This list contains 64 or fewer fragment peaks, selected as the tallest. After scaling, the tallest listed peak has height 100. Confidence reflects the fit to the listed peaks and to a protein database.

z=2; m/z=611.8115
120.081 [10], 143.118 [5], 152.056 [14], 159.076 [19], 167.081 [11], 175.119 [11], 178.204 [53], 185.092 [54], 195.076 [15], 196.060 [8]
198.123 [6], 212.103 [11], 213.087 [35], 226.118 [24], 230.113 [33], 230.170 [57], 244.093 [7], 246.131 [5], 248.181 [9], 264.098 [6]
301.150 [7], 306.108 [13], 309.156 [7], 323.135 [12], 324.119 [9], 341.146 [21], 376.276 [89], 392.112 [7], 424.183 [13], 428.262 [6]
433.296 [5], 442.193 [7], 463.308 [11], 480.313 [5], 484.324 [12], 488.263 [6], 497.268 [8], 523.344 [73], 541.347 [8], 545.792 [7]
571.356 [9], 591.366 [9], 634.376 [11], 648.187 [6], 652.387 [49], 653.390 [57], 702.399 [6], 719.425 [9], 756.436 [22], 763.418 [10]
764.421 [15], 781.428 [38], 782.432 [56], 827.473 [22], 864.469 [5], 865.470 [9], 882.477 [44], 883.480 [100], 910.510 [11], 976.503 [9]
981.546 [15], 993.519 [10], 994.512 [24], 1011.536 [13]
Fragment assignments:
y1 376.276
y2 523.344
y3 652.387
y4 781.428
y5 882.477
b2 213.087
b3 341.146
b4 442.193
y3-H2O 634.376
y4-H2O 763.418
y5-H2O 864.469
b2-H2O 195.076
b3-H2O 323.135
b3-NH3 324.119
b4-H2O 424.183
a2 185.092
PQ-CO internal 198.123
QT-H2O internal 212.103
PQ internal 226.118
QT internal 230.113
F immonium 120.081
whole tag 230.170
Candidate peptides:
1) DPQTEEFK[TMT6plex] [very high, 99%]
Modified residues: a TMT 6/10/11-plex tag on K8
Chemical formula: C51[13C]4H84N11[15N]O19
Calculated monoisotopic mass: 1221.6080 Da
Error: +0.3 ppm
Intensity explained: 49%
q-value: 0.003
Measured neutral mass: 1221.608 Da
Order not fixed by the main ion series: D1-P2

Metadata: Organism of origin: Mus musculus. Recorded for this sample: run type: fraction series; material: liver; genotype: Hlcs floxed; time: 24 h fasted; tmt mix: eGFP-injected control and iCre-injected Hlcs liver knockout; fraction: 18. The peptides come from proteins digested with trypsin. Tandem mass spectra were obtained on Orbitrap Fusion Lumos by means of HCD fragmentation.